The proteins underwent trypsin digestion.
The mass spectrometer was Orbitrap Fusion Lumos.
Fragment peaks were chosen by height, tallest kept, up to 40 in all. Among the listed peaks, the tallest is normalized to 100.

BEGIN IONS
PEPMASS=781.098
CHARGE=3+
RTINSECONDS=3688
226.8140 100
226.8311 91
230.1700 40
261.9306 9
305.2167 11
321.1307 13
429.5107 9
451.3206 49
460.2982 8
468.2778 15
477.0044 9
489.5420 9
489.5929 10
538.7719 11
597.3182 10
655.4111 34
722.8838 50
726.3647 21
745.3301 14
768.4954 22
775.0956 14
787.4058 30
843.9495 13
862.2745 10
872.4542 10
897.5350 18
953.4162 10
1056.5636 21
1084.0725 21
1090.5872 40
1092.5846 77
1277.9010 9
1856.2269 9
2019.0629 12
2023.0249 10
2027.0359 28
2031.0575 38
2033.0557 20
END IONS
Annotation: 305.22 = whole tag; 451.32 = y1; 468.28 = b1; 597.32 = b2; 655.41 = y3; 722.88 = b7 2+; 726.36 = b3; 768.50 = y4; 775.10 = p-H2O 3+; 787.41 = b8 2+; 843.95 = b9 2+; 872.45 = b10 2+; 897.54 = y5
Best candidate: (tmtpro)-YEEGK(tmtpro)NDELGFK(tmtpro) (prob. 0.99)
Mods: a TMTpro tag on the N-terminus, a TMTpro tag on K5 and a TMTpro tag on K12
Formula: C87[13C]21H168N18[15N]6O32
Share of listed intensity explained: 32%
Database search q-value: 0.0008